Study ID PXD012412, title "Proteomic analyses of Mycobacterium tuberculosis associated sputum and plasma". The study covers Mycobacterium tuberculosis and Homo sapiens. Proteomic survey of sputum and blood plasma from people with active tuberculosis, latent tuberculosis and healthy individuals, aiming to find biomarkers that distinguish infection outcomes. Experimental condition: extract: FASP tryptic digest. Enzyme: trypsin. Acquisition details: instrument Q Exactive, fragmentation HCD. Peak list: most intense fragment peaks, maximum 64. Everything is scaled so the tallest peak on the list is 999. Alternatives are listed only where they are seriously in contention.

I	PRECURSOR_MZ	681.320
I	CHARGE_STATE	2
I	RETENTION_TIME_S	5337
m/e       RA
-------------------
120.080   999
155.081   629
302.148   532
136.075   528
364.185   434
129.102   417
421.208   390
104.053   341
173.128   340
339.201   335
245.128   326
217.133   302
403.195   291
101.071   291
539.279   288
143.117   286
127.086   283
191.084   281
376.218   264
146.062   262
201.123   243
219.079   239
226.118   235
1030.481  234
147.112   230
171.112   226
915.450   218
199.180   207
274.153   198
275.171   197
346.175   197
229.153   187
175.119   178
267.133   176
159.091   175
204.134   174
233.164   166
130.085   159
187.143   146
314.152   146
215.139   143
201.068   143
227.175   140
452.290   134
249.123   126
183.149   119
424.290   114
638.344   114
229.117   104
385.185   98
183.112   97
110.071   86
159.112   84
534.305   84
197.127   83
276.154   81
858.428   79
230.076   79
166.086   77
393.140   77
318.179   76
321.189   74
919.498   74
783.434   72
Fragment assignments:
104.053	imm. M
129.102	y1-H2O
130.085	y1-NH3
136.075	imm. Y
147.112	y1
191.084	a2
201.068	b2-H2O
204.134	y2
219.079	b2
230.076	int(DGG)
275.171	y3
314.152	b3-H2O
346.175	int(VYT-H2O)
364.185	int(VYT)
376.218	y4
393.140	int(DGGY)
421.208	y8-NH3^2
539.279	y5
638.344	y6
858.428	y8
915.450	y9
1030.481	y10
Best hit: MSLDGGYVYTAGK - almost certain, 99%
Mods: none
Elemental formula: C60H92N14O20S
Theoretical neutral mass: 1360.6333 Da
Share of listed intensity explained: 37%
Bonds covered: 10 of 12
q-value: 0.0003
Taxon: Homo sapiens
Neutral mass: 1360.625 Da
Peptide ends: one end was not made by the enzyme
Order not fixed by the main ion series: M1-S2, G6-Y7